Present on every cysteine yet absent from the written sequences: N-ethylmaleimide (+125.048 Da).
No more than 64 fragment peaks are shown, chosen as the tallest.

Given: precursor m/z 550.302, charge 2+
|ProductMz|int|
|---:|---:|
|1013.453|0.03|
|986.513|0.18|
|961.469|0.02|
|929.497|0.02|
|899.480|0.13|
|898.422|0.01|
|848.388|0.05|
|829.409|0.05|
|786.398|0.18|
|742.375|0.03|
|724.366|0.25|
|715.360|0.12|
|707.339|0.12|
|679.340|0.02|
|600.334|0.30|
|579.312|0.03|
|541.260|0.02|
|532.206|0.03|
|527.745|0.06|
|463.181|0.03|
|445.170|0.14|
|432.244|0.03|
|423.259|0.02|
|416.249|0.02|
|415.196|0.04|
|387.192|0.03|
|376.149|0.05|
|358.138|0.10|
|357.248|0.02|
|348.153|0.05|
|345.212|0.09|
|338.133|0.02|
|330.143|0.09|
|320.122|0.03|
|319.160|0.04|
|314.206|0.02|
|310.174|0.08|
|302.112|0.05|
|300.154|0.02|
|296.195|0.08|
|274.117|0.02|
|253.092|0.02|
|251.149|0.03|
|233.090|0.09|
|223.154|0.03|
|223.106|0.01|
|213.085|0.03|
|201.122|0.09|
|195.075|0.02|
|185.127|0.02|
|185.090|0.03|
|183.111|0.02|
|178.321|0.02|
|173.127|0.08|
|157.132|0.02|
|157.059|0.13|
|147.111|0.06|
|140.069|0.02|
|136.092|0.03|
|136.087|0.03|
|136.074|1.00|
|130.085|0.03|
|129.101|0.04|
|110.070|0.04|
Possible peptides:
#1 ISLADPSAPTK: confident, 99%
PTMs: none
Molecular formula: C48H82N12O17
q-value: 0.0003
Assigned peaks: y1-H2O (129.101), y1-NH3 (130.085), y1 (147.111), a2 (173.127), b2-H2O (183.111), b2 (201.122), b3-H2O (296.195), internal LAD (300.154), b3 (314.206), y3 (345.212), y4 (416.249), b6-H2O (579.312), y6 (600.334), y7 (715.360), y8 (786.398), y9 (899.480), y10 (986.513)

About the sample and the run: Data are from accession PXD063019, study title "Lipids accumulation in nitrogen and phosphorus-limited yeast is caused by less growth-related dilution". The study covers Yarrowia lipolytica and Rhodotorula toruloides. The sample: strain: IFO0880; material: cells; method: label-free data-dependent acquisition, Orbitrap Fusion Lumos. The protease here was trypsin. Fragmentation = HCD.